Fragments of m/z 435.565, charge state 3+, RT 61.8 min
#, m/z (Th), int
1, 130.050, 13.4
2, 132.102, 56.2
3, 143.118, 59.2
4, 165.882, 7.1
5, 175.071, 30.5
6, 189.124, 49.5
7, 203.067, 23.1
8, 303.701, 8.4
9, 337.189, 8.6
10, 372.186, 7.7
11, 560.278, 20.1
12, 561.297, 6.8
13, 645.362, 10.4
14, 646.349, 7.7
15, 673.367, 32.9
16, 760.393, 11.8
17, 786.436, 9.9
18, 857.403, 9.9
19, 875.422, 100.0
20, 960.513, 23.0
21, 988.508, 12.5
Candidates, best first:
* DSLSRTTNIQGI [0.99]
Modified residues: none
Calculated mass: 1303.6732 Da
Cleavages seen: 6 of 11
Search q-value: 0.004
Neutral mass: 1303.673 Da
Peptide ends: one end was not made by the enzyme
Order not fixed by the main ion series: D1-S2, L3-T6, T7-N8
Peak identities:
ion	m/z
b8	875.422
y1	132.102
y2	189.124
a2	175.071
b2	203.067
a9	960.513
b9	988.508
y6	645.362
b8-18	857.403
b7-18^2	372.186

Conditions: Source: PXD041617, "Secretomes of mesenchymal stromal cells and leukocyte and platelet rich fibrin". The origin of the sample is Homo sapiens. Digestion protease: trypsin. Run on LTQ Orbitrap Elite, fragmented with HCD.